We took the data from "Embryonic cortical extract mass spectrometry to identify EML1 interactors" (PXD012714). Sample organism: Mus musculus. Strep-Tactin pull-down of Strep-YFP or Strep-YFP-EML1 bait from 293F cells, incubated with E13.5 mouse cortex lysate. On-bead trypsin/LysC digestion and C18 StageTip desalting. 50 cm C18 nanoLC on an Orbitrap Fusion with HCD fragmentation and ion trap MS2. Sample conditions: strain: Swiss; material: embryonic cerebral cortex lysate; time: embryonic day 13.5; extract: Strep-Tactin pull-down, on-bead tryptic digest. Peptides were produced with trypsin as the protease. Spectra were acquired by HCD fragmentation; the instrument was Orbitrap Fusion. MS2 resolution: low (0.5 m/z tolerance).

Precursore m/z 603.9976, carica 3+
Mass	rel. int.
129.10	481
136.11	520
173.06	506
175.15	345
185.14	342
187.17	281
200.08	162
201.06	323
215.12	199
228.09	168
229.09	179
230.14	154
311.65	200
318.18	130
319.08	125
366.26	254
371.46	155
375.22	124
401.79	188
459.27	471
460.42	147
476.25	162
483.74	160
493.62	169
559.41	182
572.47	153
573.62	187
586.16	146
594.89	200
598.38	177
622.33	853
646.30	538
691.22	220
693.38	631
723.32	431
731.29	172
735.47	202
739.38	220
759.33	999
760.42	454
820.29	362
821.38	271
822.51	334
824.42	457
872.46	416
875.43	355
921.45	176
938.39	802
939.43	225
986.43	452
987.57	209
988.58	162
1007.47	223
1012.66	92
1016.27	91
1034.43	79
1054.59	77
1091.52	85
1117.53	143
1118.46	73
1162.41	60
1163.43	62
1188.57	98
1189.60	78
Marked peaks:
b6	759.33
y5	622.33
y8	938.39
y6	693.38
b5	646.30
imm. Y	136.11
y4	459.27
y7	824.42
b6 13C	760.42
b8	986.43
b7	872.46
y1	175.15
y8 13C	939.43
b8 13C	987.57
y5++	311.65
b10++	594.89
b9++	559.41
y8-NH3	921.45
b8++	493.62
y4 13C	460.42
b9	1117.53
b10	1188.57
y9-NH3	1034.43
b10 13C	1189.60
b9 13C	1118.46
Best hit: FRLDNLLNMAYGVKR (0.99)
Modifications: none
Calculated monoisotopic mass: 1808.9720 Da
Precursor error: -0.5 ppm
Explained intensity: 52%